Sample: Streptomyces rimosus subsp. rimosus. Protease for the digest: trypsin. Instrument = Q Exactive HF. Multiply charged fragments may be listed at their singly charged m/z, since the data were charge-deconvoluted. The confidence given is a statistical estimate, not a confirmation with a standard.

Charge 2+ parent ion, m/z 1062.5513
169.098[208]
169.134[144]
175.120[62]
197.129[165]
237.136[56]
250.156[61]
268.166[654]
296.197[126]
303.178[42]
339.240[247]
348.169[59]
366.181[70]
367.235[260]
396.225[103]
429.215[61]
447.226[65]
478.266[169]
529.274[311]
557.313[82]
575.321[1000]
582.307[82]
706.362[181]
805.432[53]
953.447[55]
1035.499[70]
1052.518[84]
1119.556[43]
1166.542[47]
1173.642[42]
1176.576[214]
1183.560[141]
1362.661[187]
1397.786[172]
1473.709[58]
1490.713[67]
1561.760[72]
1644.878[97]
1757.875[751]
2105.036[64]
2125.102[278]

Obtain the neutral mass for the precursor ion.
By the relation M = (m/z − 1.00728) × 2, M is 2123.088 Da.

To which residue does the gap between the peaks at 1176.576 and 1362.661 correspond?
Here the gap is 186.085, a match for tryptophan (W) with its residue mass of 186.079.

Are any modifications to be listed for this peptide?
No.

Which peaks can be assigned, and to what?
y4 = 478.266, y5 +P = 575.321, y6 +M = 706.362, y7 +V = 805.432, y10 +ANE = 1119.556, y11 +G = 1176.576, y12 +W = 1362.661, y13 +Q = 1490.713, y14 +A = 1561.760, y16 +PV = 1757.875, b2 +AP = 169.098, b3 +V = 268.166, b4 +V = 367.235, b3-H2O = 250.156, a4 = 339.240, internal PV-CO = 169.134, internal PV = 197.129, internal PVV = 296.197, internal PVAQ = 396.225, internal PPYA = 429.215, internal PVAQW = 582.307

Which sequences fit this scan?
{"APVVPVAQWGANEVMPPYAK": "99%"}

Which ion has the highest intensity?
The m/z 575.321 peak is y5, meaning the last 5 residues (PPYAK), charge 1+.